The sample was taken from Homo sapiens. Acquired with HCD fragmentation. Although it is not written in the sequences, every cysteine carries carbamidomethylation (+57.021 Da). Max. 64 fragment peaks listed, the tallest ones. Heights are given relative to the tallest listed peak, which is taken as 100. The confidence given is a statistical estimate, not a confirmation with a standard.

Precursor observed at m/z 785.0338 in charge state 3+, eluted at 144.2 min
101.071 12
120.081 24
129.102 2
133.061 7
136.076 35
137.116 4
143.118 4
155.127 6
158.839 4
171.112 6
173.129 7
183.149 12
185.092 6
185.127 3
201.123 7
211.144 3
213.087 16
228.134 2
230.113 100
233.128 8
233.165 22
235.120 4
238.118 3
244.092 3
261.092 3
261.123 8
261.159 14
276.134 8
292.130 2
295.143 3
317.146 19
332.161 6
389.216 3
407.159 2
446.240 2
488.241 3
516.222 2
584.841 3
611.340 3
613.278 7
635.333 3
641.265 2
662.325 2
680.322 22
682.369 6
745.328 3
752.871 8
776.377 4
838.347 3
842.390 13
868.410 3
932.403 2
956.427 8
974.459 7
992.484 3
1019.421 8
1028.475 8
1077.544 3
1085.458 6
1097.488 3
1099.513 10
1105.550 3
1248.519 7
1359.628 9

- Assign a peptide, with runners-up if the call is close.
  IFQGSFGGPTLYENPHYQSPN (confidence 99%)

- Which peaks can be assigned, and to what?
  133.061  y1 +N
230.113  y2 +P
317.146  y3 +S
745.328  y6 +HYQ
956.427  y8 +NP
1085.458  y9 +E
1248.519  y10 +Y
261.159  b2 +IF
389.216  b3 +Q
446.240  b4 +G
992.484  b10
213.087  y2-NH3
662.325  b6-H2O
776.377  b8-H2O
233.165  a2
185.092  internal SP
235.120  internal PH
244.092  internal EN
276.134  internal FQ
292.130  internal YQ
407.159  internal YEN
516.222  internal HYQS
101.071  immonium Q
120.081  immonium F
136.076  immonium Y

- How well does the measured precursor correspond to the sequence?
  The calculated m/z equals 785.0343; accordingly, the error equals -0.7 ppm.

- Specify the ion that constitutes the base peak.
  Peak at m/z 230.113, assigned y2: the last 2 residues (PN), charge 1+.

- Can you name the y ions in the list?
  y1, y2, y3, y6, y8, y9 and y10.

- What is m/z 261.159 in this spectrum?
  The peak at m/z 261.159 is b2: the first 2 residues (IF), charge 1+.